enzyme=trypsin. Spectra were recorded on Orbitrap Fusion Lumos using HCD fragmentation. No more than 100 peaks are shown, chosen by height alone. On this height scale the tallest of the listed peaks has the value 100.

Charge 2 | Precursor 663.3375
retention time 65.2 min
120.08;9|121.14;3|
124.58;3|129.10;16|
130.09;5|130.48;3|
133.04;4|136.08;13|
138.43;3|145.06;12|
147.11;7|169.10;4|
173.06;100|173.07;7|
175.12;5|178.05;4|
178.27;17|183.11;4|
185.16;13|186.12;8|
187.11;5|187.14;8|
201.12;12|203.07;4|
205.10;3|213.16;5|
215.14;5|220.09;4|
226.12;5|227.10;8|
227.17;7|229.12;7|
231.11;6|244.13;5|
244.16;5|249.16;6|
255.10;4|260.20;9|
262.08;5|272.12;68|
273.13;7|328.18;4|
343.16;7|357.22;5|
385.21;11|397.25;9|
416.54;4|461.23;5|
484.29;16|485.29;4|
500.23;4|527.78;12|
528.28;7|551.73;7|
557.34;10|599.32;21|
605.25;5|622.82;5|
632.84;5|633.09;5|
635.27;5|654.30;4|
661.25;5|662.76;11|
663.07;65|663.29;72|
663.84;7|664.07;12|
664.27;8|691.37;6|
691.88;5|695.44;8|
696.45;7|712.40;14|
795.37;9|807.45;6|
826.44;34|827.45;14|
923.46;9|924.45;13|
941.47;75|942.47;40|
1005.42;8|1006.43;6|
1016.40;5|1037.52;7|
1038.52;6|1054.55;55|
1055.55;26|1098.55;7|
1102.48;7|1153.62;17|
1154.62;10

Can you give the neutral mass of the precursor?
Neutral mass = 2 × (m/z − 1.00728) = 1324.660 Da.

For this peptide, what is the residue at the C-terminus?
Lysine (K).

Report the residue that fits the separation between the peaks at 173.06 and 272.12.
That is a gap of 99.06, so it matches valine (V) (residue mass 99.07).

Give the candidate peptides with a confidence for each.
(carb)-EVLDNLDSHLK
Probability correct: 90%

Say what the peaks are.
  129.10 y1-18
  130.09 y1-17
  145.06 a1
  147.11 y1
  173.06 b1
  185.16 int VL-28
  201.12 int LD-28
  203.07 int DS
  213.16 int VL
  229.12 int LD
  244.13 a2
  260.20 y2
  272.12 b2
  273.13 b2 iso1
  343.16 int LDN
  357.22 a3
  385.21 b3
  397.25 y3
  484.29 y4
  527.78 y9^2
  528.28 y9^2 iso1
  599.32 y5
  712.40 y6
  826.44 y7
  827.45 y7 iso1
  923.46 y8-18
  924.45 y8-17
  941.47 y8
  942.47 y8 iso1
  1037.52 y9-17
  1038.52 y9-17 iso1
  1054.55 y9
  1055.55 y9 iso1
  1153.62 y10
  1154.62 y10 iso1

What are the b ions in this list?
b1, b2 and b3.